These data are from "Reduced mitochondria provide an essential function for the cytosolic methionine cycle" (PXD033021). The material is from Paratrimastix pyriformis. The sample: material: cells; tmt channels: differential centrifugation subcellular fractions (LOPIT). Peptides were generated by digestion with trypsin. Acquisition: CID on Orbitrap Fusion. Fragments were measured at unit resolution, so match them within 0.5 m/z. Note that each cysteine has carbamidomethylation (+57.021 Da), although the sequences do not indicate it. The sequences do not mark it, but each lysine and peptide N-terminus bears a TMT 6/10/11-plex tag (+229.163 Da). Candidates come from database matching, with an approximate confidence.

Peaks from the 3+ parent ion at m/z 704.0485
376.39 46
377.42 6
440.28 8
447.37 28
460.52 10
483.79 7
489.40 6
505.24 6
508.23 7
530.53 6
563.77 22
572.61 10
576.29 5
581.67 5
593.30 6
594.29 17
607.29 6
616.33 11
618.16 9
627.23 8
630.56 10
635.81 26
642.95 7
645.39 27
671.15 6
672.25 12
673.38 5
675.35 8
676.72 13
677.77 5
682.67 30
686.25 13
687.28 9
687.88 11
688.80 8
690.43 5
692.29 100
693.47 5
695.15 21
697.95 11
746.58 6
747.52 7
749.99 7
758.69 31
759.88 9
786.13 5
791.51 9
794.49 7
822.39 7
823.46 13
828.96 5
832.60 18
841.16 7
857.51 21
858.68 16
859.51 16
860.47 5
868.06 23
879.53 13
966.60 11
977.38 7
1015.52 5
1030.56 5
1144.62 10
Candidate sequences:
1. VGMLQVGTESGLDM[Oxidation]AK (99%)
Modified residues: oxidation on M14
Theoretical neutral mass: 2109.1216 Da
Species: Paratrimastix pyriformis
Neutral mass: 2109.124 Da
Peak assignments: 692.29 b12-H2O 2+; 376.39 y1; 758.69 b13 2+ or b5; 447.37 y2; 868.06 b15 2+; 857.51 b6; 832.60 b14 2+; 594.29 y3; 823.46 b14-H2O 2+; 879.53 y6; 616.33 b10 2+; 966.60 y7; 1144.62 b9; 630.56 b4; 627.23 y10 2+; 440.28 y6 2+; 483.79 y7 2+; 749.99 b13-H2O 2+; 377.42 y1 iso1; 489.40 a3; 1015.52 b8